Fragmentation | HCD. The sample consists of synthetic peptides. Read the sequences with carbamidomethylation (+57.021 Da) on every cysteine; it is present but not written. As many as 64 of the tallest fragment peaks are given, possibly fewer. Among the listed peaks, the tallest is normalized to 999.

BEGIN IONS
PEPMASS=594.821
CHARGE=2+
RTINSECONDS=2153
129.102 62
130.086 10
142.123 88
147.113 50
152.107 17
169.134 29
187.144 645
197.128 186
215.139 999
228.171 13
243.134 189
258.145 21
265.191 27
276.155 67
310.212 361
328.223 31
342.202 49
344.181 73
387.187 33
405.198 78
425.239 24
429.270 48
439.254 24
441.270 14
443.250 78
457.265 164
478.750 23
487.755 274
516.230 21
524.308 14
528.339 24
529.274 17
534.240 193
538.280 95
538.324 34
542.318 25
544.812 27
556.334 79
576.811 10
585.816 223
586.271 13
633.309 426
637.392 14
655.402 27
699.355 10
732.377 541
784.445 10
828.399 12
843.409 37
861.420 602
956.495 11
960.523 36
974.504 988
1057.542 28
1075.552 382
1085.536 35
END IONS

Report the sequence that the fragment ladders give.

Neutral mass 1187.627 Da (precursor m/z 594.821, 2+).

From a start of water plus a proton (19.018), the y ions read from the C-terminal end:
y1 147.113: +128.095 = K
y2 276.155: +129.042 = E
y3 405.198: +129.043 = E
y4 534.240: +129.042 = E
y5 633.309: +99.069 = V
y6 732.377: +99.068 = V
y7 861.420: +129.043 = E
y8 974.504: +113.084 = L/I
y9 1075.552: +101.048 = T
MH+ minus the last y ion: 113.08 = L/I

Start at 1.007 (a proton) and follow the b series from the N-terminus:
b2 215.139: +214.132 = possibly L/I + T
b3 328.223: +113.084 = L/I
b4 457.265: +129.042 = E
b5 556.334: +99.069 = V
b6 655.402: +99.068 = V
b7 784.445: +129.043 = E
MH+ less water exceeds the last b ion by 386.18, corresponding to unidentified residues

Matched peptide: ITLEVVEEEK. Calculated mass: 1187.629 Da. The mass differences alone cannot distinguish L from I.

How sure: 0.99
Matched peaks:
y(1): 147.113
y(2): 276.155
y(3): 405.198
y(4): 534.240
y(5): 633.309
y(6): 732.377
y(7): 861.420
y(8): 974.504
y(8)++: 487.755
y(9): 1075.552
y(9)++: 538.280
b(2): 215.139
b(3): 328.223
b(4): 457.265
b(5): 556.334
b(6): 655.402
b(7): 784.445
y(1)-H2O: 129.102
y(1)-NH3: 130.086
y(2)-H2O: 258.145
y(3)-H2O: 387.187
y(4)-H2O: 516.230
y(7)-H2O: 843.409
y(8)-H2O: 956.495
y(8)-H2O++: 478.750
y(9)-H2O: 1057.542
y(9)-H2O++: 529.274
b(2)-H2O: 197.128
b(3)-H2O: 310.212
b(4)-H2O: 439.254
b(5)-H2O: 538.324
b(6)-H2O: 637.392
a(2): 187.144
a(4): 429.270
a(5): 528.339
parent-H2O++: 585.816
internal LE: 243.134
internal LEV: 342.202
internal TLE: 344.181
internal LEVV: 441.270
internal TLEV: 443.250